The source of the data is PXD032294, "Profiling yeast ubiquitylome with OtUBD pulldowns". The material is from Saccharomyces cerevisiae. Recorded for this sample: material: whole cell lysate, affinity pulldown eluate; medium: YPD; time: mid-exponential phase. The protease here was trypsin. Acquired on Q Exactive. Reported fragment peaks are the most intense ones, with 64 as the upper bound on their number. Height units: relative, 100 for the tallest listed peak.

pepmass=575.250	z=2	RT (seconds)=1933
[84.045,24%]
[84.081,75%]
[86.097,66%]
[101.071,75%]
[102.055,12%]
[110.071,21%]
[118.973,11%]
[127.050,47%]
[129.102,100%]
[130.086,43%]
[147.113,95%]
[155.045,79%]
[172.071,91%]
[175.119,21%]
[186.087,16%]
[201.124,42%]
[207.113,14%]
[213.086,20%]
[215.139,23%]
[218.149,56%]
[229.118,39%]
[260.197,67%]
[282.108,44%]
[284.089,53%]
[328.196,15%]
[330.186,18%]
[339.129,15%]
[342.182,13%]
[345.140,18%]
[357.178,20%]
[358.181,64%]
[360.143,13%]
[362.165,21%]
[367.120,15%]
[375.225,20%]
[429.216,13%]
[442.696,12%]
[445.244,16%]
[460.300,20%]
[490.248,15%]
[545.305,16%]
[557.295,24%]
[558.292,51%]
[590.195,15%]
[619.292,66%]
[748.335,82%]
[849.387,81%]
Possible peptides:
1) GNETEEDDIK [very strong, 99%]
Mods: none
Monoisotopic mass: 1148.4833 Da
Cleavages seen: 8 of 9
Protein: Histone-lysine N-methyltransferase, H3 lysine-36 specific (SET2, P46995)
Order not fixed by the main ion series: G1-N2
Peak assignments: 84.045 [imm(E-H2O)], 84.081 [imm(K-NH3)], 86.097 [imm(L/I)], 102.055 [imm(E)], 129.102 [y1-H2O], 130.086 [y1-NH3], 147.113 [y1], 155.045 [b2-NH3], 172.071 [b2], 201.124 [int. DI-CO], 229.118 [int. DI], 260.197 [y2], 284.089 [b3-NH3], 345.140 [int. NET], 375.225 [y3], 490.248 [y4], 619.292 [y5], 748.335 [y6], 849.387 [y7]